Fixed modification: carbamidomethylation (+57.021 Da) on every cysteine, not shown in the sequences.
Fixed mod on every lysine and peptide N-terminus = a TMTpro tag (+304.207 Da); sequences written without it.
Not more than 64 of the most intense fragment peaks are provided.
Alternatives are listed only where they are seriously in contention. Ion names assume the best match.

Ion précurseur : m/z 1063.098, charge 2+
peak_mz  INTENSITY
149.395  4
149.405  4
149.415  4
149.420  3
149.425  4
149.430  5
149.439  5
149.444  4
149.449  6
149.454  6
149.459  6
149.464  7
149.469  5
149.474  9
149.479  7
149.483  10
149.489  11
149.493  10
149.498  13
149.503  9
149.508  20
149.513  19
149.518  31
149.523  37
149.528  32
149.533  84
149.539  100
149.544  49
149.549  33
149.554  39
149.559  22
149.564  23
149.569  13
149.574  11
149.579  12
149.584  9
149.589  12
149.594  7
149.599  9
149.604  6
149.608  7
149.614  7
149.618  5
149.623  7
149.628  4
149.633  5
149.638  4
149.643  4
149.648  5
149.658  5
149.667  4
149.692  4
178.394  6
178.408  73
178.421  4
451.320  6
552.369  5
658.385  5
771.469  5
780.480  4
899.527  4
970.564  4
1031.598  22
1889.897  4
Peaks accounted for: y(1) at 451.320, y(2) at 552.369, y(4) at 780.480, b(3) at 658.385, b(4) at 771.469, b(5) at 899.527, b(6) at 970.564
Proposed sequence: PQQIQALM[+15.9949]DEVTK
Assignment confidence: 65%
Close rivals: none of these (35%)

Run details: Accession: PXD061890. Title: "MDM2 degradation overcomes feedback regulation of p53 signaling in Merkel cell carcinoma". Source organism: Homo sapiens. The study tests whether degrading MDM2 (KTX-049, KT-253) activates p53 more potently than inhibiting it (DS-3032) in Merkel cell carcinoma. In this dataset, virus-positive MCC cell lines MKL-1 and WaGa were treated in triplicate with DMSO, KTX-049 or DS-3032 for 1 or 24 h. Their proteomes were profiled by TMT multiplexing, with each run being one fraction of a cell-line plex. For digestion, trypsin was used. Spectra were acquired by HCD fragmentation; the instrument was Orbitrap Fusion Lumos.